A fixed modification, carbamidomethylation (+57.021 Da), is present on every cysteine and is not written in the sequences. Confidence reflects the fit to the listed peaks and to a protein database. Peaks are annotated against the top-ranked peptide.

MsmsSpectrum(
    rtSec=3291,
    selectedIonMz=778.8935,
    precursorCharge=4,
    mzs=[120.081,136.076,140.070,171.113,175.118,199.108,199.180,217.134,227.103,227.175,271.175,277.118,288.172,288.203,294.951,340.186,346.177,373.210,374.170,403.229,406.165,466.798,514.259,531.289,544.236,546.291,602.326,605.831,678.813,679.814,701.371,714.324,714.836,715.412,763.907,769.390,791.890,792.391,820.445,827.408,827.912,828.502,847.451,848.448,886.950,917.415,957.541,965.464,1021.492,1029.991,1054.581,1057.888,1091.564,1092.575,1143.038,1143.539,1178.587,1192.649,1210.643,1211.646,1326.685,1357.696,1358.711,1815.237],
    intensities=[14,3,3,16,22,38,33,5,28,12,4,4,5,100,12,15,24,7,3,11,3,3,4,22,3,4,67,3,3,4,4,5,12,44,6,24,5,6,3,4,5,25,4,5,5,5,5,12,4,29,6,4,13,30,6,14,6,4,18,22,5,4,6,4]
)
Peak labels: y1+ at 175.118; y2+ at 288.203; y3+ at 403.229; y4+ at 531.289; y5+ at 602.326; y6+ at 715.412; y7+ at 828.502; y8+ at 957.541; y9+ at 1054.581; b2+ at 227.175; b14++ at 791.890; b15++ at 827.408; b17++ at 965.464; b18++ at 1029.991; b20++ at 1143.038; y2-NH3+ at 271.175; y4-NH3+ at 514.259; b5-H2O+ at 546.291; b18-NH3++ at 1021.492; a2+ at 199.180; internal EP-CO at 199.108; internal EP at 227.103; internal FE at 277.118; internal PEL at 340.186; immonium F at 120.081; immonium Y at 136.076; b14++ isotope at 792.391; b15++ isotope at 827.912; b20++ isotope at 1143.539
Suggested sequence: LISYSYMVRGGHFAAFEEPELLAQDIR
Confidence: very high
Other possibilities: none close
Mods: none
Formula: C142H214N36O41S
Monoisotopic mass: 3111.5488 Da
Precursor mass error: -1.3 ppm
Cleavages seen: 13 of 26
Species: Homo sapiens

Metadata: Taxonomy: Homo sapiens. Cleaved with trypsin. These are HCD spectra.